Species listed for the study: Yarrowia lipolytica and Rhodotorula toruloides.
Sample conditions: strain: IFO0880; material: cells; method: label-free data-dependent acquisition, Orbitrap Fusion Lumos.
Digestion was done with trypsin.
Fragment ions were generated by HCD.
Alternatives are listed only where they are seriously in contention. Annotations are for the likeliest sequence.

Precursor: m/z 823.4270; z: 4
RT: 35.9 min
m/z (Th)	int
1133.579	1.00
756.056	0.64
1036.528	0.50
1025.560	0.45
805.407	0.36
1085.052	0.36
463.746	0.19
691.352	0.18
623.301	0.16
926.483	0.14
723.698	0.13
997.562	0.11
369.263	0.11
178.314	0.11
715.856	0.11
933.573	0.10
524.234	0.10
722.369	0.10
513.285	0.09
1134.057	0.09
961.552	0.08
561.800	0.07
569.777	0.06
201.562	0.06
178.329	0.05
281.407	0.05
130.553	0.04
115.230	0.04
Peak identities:
- y_19++, 1036.528
- y_19+++, 691.352
- y_20++ +P, 1085.052
- y_20+++, 723.698
- y_21++ +P, 1133.579
- y_21+++, 756.056
- b_3+ +LVR, 369.263
- b_8+, 926.483
- b_8++, 463.746
- b_9+ +V, 1025.560
- b_9++, 513.285
- a_9+, 997.562
Top candidate: LVRPGM(ox)QQVPPPPSQQQAQGQNVQHGLAQR 0.60